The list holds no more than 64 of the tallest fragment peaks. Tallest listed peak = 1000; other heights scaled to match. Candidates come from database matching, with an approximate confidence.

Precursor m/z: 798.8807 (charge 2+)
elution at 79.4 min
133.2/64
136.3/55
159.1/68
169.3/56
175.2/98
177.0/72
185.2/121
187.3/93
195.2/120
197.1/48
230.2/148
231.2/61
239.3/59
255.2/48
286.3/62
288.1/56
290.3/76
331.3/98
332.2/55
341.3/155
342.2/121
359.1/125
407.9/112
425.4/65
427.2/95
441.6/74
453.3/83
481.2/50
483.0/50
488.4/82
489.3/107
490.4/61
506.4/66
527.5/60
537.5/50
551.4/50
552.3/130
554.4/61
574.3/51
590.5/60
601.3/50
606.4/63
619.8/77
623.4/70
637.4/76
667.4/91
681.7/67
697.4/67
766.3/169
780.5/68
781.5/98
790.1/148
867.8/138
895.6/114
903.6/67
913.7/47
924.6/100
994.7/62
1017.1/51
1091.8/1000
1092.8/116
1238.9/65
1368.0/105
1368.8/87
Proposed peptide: QTEFPVEVDVYDR [0.99]
Mods: none
Molecular formula: C71H105N17O25
Calculated monoisotopic mass: 1595.7468 Da
Precursor error: +0.1 ppm
Explained intensity: 50%
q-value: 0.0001
Protein: Ferredoxin/ferredoxin--NADP reductase, putative (DR_0496, Q9RX19)
Position in protein: 58-70
Taxon: Deinococcus radiodurans
What each peak is:
- 175.2: y1
- 230.2: b2
- 290.3: y2
- 331.3: a3
- 341.3: b3-H2O
- 359.1: b3
- 453.3: y3
- 488.4: b4-H2O
- 489.3: b4-NH3
- 506.4: b4
- 552.3: y4
- 667.4: y5
- 766.3: y6
- 790.1: p-H2O 2+
- 895.6: y7
- 913.7: b8-NH3
- 994.7: y8
- 1091.8: y9
- 1092.8: y9 13C
- 1368.0: y11
- 1368.8: y11 13C

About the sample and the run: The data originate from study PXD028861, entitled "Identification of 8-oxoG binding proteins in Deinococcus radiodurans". The biological material was derived from Deinococcus radiodurans R1 = ATCC 13939 = DSM 20539. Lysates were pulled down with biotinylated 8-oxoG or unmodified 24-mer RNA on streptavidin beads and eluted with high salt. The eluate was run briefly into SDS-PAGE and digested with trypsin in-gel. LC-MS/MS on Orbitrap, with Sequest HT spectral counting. Sample details: strain: R1 (ATCC 13939); material: whole-cell lysate; genotype: wild type; treatment: 8-oxoG-modified RNA bait; medium: TGY; time: harvested at OD600 0.8; extract: RNA affinity pull-down eluate. Digestion was done with trypsin. Precursor fragmentation: HCD. Fragment m/z values are accurate only to about 0.5.